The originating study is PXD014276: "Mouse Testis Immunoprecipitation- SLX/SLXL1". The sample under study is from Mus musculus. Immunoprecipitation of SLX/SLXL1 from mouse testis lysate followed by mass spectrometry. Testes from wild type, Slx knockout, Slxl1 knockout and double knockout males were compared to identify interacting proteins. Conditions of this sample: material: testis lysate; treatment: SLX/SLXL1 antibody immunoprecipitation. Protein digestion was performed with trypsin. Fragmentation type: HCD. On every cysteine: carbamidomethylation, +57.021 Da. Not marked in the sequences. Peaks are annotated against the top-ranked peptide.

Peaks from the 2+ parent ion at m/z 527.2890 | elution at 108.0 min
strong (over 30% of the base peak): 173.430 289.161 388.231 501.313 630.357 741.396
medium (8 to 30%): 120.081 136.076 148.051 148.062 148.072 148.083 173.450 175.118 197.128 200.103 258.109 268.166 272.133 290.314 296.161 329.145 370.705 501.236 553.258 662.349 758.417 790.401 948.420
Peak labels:
m/z 175.118: y1 +R
m/z 289.161: y2 +N
m/z 388.231: y3 +V
m/z 501.313: y4 +L
m/z 630.357: y5 +E
m/z 758.417: y6 +Q
m/z 296.161: b3 +[-17.0265]-QLA
m/z 553.258: b5 +QE
m/z 272.133: y2-NH3
m/z 741.396: y6-NH3
m/z 370.705: y6-H2O^2
m/z 197.128: a2
m/z 268.166: a3
m/z 200.103: internal AQ
m/z 258.109: internal QE
m/z 329.145: internal AQE
Likeliest peptide: [-17.0265]-QLAQELVNR - 99%
Modifications: cyclisation to pyroglutamate on the N-terminus | Molecular formula: C45H76N14O15 | Calculated monoisotopic mass: 1052.5615 Da | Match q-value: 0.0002 | From protein: RIMS-binding protein 3 (Rimbp3, Q3V0F0) | Location: 141-149